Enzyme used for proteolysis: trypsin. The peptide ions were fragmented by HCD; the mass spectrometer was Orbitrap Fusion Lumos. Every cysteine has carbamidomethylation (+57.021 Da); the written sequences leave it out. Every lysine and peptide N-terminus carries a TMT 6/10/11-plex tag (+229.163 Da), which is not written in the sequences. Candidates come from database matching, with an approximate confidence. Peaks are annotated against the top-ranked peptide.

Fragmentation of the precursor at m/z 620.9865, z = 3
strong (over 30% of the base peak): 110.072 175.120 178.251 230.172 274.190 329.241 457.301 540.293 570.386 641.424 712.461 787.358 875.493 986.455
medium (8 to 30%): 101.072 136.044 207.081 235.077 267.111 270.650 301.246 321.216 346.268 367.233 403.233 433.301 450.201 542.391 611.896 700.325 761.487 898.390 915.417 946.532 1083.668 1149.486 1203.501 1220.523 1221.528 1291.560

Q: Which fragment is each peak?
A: 175.12 -> y1+ +R | 274.19 -> y2+ +V | 403.23 -> y3+ +E | 540.29 -> y4+ +H | 270.65 -> y4++ | 700.33 -> y5+ +C | 787.36 -> y6+ +S | 915.42 -> y7+ +Q | 986.46 -> y8+ +A | 1149.49 -> y9+ +M(+31.99) | 1220.52 -> y10+ +A | 1291.56 -> y11+ +A | 329.24 -> b1+ +V | 457.30 -> b2+ +Q | 570.39 -> b3+ +L | 641.42 -> b4+ +A | 712.46 -> b5+ +A | 875.49 -> b6+ +M(+31.99) | 946.53 -> b7+ +A | 898.39 -> y7-NH3+ | 1203.50 -> y10-NH3+ | 301.25 -> a1+ | 542.39 -> a3+ | 207.08 -> internal AM(+31.99)-CO | 235.08 -> internal AM(+31.99) | 267.11 -> internal HE | 101.07 -> Imm-Q | 110.07 -> Imm-H | 230.17 -> tag ion | 1221.53 -> y10+ isotope

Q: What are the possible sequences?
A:
* VQLAAM(+31.99)AQSCHEVR (90%)

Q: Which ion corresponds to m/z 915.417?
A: The ion observed at m/z 915.417 is y7+. It represents the last 7 residues (QSCHEVR), charge 1+.

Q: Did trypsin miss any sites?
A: Missed cleavages: none.

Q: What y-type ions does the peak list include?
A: y1, y2, y3, y4, y5, y6, y7, y8, y9, y10 and y11.

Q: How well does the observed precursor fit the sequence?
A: Theoretical m/z = 620.9801, thus error = +10.3 ppm.